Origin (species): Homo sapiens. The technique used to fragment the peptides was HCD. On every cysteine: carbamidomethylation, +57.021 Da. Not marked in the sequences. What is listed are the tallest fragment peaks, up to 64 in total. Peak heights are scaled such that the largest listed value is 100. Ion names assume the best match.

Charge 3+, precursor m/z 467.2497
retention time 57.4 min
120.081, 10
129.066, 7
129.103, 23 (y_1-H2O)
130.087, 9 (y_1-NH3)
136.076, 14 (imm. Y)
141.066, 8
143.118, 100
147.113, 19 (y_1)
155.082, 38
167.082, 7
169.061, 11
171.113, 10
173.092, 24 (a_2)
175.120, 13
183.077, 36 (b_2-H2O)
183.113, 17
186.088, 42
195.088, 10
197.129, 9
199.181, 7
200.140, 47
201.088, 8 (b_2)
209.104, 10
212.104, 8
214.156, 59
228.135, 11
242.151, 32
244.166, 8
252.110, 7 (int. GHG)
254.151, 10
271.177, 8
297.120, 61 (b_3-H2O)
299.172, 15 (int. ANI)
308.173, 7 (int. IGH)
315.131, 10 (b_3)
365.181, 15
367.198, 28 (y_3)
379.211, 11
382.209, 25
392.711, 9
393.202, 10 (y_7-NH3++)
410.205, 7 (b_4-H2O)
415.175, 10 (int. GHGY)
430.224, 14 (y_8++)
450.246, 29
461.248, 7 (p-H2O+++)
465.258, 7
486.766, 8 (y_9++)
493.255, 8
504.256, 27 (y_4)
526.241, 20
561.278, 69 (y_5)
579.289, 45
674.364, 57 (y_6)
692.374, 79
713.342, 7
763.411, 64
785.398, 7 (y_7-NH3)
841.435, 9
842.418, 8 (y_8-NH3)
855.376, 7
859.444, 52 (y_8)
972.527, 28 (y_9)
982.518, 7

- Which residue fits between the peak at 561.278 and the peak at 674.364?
  They sit 113.086 apart, and that matches leucine or isoleucine (L/I) (residue mass 113.084).

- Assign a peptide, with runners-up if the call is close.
  EANILGQIGHGYK
Match probability: 0.99